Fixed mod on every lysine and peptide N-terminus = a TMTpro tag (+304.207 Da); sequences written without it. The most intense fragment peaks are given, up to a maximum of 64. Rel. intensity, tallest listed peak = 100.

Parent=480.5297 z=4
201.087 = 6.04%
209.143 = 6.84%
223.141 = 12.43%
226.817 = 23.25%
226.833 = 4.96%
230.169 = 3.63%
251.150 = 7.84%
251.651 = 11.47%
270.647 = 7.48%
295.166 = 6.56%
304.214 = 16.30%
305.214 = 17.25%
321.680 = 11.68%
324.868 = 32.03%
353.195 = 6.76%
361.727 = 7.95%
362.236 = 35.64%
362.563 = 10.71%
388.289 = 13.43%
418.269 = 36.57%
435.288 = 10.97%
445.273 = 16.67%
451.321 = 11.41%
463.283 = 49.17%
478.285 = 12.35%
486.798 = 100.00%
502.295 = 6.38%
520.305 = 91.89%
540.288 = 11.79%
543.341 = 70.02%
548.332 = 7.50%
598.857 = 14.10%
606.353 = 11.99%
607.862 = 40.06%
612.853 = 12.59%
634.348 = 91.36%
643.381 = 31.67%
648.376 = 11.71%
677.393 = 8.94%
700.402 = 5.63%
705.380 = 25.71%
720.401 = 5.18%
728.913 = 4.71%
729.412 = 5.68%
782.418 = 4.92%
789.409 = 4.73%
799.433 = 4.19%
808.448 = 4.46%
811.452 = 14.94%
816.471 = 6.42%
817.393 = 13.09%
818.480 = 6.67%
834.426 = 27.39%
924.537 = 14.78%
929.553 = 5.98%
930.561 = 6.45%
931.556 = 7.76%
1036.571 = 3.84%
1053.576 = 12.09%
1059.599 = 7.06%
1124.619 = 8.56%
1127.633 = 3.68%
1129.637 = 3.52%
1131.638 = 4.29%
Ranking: {"GTGNAEIHLDRK": "confident, 99%"}
Modified residues: only the fixed ones; Chemical formula: C70[13C]14H141N21[15N]4O25; Monoisotopic mass: 1918.0882 Da; Mass error: +0.8 ppm; Matched intensity: 75%; Backbone bonds with an ion: 11 of 11; Protein match: Transcription termination factor Rho (rho, Q6MRL2); Species: Bdellovibrio bacteriovorus
Fragment matches:
y1 451.321
y2++ 304.214
y3++ 361.727
y4++ 418.269
y5++ 486.798
y5+++ 324.868
y6++ 543.341
y6+++ 362.563
y7++ 607.862
y8++ 643.381
y9++ 700.402
y10++ 728.913
b1 362.236
b2 463.283
b3 520.305
b4 634.348
b5 705.380
b6 834.426
y5-NH3++ 478.285
y7-H2O++ 598.857
y10-NH3++ 720.401
b2-H2O 445.273
b3-H2O 502.295
b6-NH3 817.393
a2 435.288
a4 606.353
a5 677.393
internal AE 201.087
internal IH 251.150
whole tag 305.214
y10++ isotope 729.412

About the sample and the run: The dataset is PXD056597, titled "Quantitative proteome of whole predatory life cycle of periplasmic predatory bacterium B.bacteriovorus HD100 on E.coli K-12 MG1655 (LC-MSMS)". The biological source of the sample is Bdellovibrio bacteriovorus HD100. Cell pellets boiled in SDS/DTT, SP3 cleanup, trypsin digestion, TMTpro 18-plex labelling with pooled reference, high-pH reversed-phase prefractionation into 9 pools, nano-LC C18 DDA on Orbitrap with HCD. Sample details: strain: HD100 and K-12 MG1655; material: cell pellet; genotype: wild type; medium: Ca/HEPES buffer. The protein sample was treated with trypsin for digestion. Acquisition instrument: Orbitrap Fusion Lumos.